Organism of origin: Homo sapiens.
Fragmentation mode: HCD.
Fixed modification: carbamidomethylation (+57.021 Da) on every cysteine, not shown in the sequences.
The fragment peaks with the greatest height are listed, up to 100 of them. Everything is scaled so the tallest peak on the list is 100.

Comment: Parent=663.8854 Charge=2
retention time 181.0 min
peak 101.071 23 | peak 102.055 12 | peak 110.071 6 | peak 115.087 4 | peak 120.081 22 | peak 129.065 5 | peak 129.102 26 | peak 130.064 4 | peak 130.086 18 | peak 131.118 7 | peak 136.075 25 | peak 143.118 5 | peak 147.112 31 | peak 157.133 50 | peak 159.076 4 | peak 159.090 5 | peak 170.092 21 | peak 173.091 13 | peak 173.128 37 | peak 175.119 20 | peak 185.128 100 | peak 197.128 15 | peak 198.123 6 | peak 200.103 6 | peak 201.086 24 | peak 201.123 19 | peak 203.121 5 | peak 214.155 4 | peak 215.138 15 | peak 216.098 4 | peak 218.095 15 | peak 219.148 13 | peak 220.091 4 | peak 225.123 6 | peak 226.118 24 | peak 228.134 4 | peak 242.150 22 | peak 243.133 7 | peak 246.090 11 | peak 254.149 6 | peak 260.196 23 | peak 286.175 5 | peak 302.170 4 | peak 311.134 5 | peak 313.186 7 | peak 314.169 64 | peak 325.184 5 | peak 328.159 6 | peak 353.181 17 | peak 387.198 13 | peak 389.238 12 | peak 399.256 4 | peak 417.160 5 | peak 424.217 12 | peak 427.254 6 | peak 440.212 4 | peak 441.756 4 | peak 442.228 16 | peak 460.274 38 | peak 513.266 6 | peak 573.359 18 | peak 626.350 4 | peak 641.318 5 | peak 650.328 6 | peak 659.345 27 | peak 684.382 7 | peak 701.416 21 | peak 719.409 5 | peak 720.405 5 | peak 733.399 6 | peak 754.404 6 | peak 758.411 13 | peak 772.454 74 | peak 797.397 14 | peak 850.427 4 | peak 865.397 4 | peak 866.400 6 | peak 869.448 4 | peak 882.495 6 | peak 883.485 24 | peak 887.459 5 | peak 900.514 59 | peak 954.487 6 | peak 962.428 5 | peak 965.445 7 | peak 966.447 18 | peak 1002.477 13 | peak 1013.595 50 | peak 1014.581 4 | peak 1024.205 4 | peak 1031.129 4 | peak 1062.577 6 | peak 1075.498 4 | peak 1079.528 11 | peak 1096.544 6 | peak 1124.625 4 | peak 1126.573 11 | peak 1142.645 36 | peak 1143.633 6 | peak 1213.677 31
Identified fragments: y1 (147.112), y2 (260.196), y3 (389.238), y4 (460.274), y5 (573.359), y6 (701.416), y7 (772.454), y8 (900.514), y9 (1013.595), y10 (1142.645), y11 (1213.677), b2 (185.128), b3 (314.169), b4 (427.254), b6 (626.350), b7 (754.404), y1-H2O (129.102), y1-NH3 (130.086), y8-H2O (882.495), y8-NH3 (883.485), y8-H2O(2+) (441.756), y10-H2O (1124.625), a2 (157.133), a3 (286.175), a4 (399.256), internal-AE-CO (173.091), internal-QA (200.103), internal-AE (201.086), internal-LQ-CO (214.155), internal-EL-CO (215.138), internal-EL-H2O (225.123), internal-LQ (242.150), internal-EL (243.133), internal-LQA (313.186), internal-QAQ (328.159), internal-AELQ (442.228), Q immonium (101.071), E immonium (102.055)
First choice: IAELQAQIAELK
ID confidence: high, 99%
Also possible: n/a
Molecular formula: C59H103N15O19 | Calculated mass: 1325.7555 Da | Error: +0.6 ppm | Intensity explained: 60% | Source protein: Myosin-9 (MYH9, P35579) | Location: 1064-1075 | Precursor neutral mass: 1325.756 Da